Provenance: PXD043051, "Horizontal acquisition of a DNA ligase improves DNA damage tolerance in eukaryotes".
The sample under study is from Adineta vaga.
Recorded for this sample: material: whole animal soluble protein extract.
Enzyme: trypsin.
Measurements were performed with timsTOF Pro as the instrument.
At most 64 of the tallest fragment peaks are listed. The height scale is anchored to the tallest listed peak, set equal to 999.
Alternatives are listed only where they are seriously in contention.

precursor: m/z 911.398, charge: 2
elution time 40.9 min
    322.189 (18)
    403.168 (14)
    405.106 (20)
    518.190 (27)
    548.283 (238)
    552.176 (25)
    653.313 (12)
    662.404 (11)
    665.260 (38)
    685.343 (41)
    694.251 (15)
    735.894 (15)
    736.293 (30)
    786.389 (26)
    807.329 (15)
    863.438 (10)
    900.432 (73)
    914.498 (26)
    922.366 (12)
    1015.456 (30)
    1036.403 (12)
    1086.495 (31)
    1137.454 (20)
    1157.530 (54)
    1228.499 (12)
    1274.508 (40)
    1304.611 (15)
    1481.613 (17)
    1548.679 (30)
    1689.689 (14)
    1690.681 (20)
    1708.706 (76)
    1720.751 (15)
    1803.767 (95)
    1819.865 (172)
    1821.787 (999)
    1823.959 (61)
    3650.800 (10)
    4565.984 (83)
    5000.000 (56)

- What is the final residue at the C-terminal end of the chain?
  Arginine (R)

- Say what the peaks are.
  322.189 (y2); 548.283 (y4); 685.343 (y5); 786.389 (y6); 900.432 (y7); 1015.456 (y8); 1086.495 (y9); 1157.530 (y10); 1304.611 (y11); 1548.679 (y13); 1708.706 (y14); 403.168 (b3); 518.190 (b4); 665.260 (b5); 736.293 (b6); 807.329 (b7); 922.366 (b8); 1036.403 (b9); 1137.454 (b10); 1274.508 (b11); 1690.681 (y14-H2O); 1821.787 (precursor); 405.106 (int C[Carbamidomethyl]ED); 552.176 (int C[Carbamidomethyl]EDF)

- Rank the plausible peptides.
  IC[Carbamidomethyl]EDFAADNTHPEFR, firm, 99%

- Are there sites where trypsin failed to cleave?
  The peptide contains none.

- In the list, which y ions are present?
  y2, y4, y5, y6, y7, y8, y9, y10, y11, y13 and y14.

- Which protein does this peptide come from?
  AAA+ ATPase domain-containing protein (EDS130_LOCUS17131, A0A814K1L8, Adineta ricciae), residues 3499 to 3513; the same sequence is also encoded elsewhere (other genes: 1).

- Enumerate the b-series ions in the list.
  b3, b4, b5, b6, b7, b8, b9, b10 and b11.